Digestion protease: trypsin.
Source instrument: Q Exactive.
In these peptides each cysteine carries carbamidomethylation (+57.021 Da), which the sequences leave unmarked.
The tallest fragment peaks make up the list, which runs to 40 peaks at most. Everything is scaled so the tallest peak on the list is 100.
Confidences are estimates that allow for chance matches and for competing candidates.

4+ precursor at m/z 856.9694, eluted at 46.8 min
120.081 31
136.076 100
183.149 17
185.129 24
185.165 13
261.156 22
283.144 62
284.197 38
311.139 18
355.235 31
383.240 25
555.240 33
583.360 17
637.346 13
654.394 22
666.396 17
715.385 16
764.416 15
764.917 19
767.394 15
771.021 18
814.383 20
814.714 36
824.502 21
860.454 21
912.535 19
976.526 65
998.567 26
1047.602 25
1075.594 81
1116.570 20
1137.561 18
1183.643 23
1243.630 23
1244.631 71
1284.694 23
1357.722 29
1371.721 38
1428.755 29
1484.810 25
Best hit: YFLGRPIEVPLNDDLVVLSTGQSSGLATVHVK
Est. probability: 0.90
PTMs: none; Formula: C155H250N40O47; Precursor mass error: +2.4 ppm; Share of listed intensity explained: 57%; Residues whose order the peaks leave open: Y1-F2, L3-R5, P6-E8, P10-V17, G21-Q22, G25-L26, T28-V29, H30-K32
Labelled peaks: 383.24 y3, 583.36 y5, 654.39 y6, 824.50 y8, 998.57 y10, 1183.64 y12, 1284.69 y13, 1371.72 y14, 1484.81 y15, 311.14 b2, 637.35 b5, 976.53 b8, 1075.59 b9, 283.14 a2, 1047.60 a9, 185.13 internal LA, 555.24 internal PLNDD, 120.08 Imm-F, 136.08 Imm-Y